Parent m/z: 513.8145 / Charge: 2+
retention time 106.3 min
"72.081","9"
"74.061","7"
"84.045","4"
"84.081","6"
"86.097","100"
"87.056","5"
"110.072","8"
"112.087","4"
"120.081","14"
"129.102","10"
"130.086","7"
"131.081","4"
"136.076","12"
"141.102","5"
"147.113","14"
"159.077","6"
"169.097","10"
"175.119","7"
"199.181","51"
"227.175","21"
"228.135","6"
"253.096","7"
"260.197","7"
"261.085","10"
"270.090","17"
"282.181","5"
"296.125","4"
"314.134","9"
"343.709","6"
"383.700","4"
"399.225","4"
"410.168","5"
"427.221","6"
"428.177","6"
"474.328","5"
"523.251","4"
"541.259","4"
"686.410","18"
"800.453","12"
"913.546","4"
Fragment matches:
- 74.061: Imm-T
- 84.081: Imm-K-NH3
- 86.097: Imm-L/I
- 87.056: Imm-N
- 129.102: y1-H2O
- 130.086: y1-NH3
- 147.113: y1
- 199.181: a2
- 227.175: b2
- 228.135: int(LN)
- 260.197: y2
- 296.125: int(PDT-H2O)
- 314.134: int(PDT)
- 343.709: y6++
- 427.221: int(PDTI)
- 428.177: int(NPDT)
- 474.328: y4
- 686.410: y6
- 800.453: y7
Top candidate: ILNPDTILK
Certainty: confident, 99%
PTMs: none; Calculated mass: 1025.6121 Da; Precursor error: +2.3 ppm; Matched intensity: 67%; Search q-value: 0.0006; Source protein: EIF3k (CELE_T16G1.9, Q9U367); Protein positions: 473-481; Organism: Caenorhabditis elegans; Measured neutral mass: 1025.614 Da

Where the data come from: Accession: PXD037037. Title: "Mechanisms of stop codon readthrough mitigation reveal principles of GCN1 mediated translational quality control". Species in the dataset: Caenorhabditis elegans and Homo sapiens. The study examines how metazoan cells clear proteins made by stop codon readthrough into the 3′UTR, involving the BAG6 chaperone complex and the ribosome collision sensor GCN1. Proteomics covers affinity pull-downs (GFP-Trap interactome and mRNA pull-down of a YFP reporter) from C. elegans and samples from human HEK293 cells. The digesting enzyme was trypsin. The fragmentation method was HCD, and the measurements were made on Q Exactive HF.